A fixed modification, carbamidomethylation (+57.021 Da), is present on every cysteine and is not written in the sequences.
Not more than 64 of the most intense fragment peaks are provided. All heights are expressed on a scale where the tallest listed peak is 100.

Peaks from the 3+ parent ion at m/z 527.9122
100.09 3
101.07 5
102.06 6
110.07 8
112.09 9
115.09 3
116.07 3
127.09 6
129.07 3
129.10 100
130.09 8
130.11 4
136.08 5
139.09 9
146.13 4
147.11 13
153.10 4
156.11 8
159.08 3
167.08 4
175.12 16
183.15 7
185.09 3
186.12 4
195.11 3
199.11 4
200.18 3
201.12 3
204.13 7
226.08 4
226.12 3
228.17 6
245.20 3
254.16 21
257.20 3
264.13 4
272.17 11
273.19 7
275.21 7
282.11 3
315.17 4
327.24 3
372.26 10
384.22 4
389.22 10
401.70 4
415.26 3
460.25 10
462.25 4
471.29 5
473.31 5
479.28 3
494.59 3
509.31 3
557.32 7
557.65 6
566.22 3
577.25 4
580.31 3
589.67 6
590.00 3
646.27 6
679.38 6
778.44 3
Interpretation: RPS[Phospho]VGSQSNQAGQGK with an M+1 precursor - probable; RGEFS[Phospho]DFHGPPKK - outside chance
More than one peptide fits the precursor and some of the fragments.
Modified residues: phosphorylation on S3; Theoretical neutral mass: 1579.7104 Da; Bonds covered: 6 of 14; Measured neutral mass: 1580.715 Da (M+1 peak); Stretches of unproven order: R1-P2, S3-G5, S6-Q10, G12-Q13
Ions assigned (top candidate):
100.09 3 ?
101.07 5 ?
102.06 6 ?
110.07 8 ?
112.09 9 ?
115.09 3 ?
116.07 3 ?
127.09 6 ?
129.07 3 ?
129.10 100 a1 or y1-H2O
130.09 8 ?
130.11 4 ?
136.08 5 ?
139.09 9 ?
146.13 4 ?
147.11 13 y1
153.10 4 ?
156.11 8 ?
159.08 3 ?
167.08 4 ?
175.12 16 ?
183.15 7 ?
185.09 3 ?
186.12 4 ?
195.11 3 ?
199.11 4 ?
200.18 3 ?
201.12 3 ?
204.13 7 y2
226.08 4 ?
226.12 3 a2
228.17 6 ?
245.20 3 ?
254.16 21 b2
257.20 3 ?
264.13 4 ?
272.17 11 ?
273.19 7 ?
275.21 7 ?
282.11 3 ?
315.17 4 y3-NH3
327.24 3 ?
372.26 10 y4-NH3
384.22 4 ?
389.22 10 y4
401.70 4 ?
415.26 3 ?
460.25 10 y5
462.25 4 ?
471.29 5 ?
473.31 5 ?
479.28 3 b5-H3PO4
494.59 3 ?
509.31 3 ?
557.32 7 ?
557.65 6 ?
566.22 3 b6-H3PO4
577.25 4 b5
580.31 3 ?
589.67 6 ?
590.00 3 ?
646.27 6 b6-H2O
679.38 6 ?
778.44 3 ?

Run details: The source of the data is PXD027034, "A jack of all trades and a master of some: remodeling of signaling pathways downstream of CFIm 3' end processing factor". Derived from Homo sapiens. Conditions of this sample: material: cultured cells (cell line). The data come from Q Exactive HF. Low-resolution MS/MS; allow 0.5 m/z on fragment masses.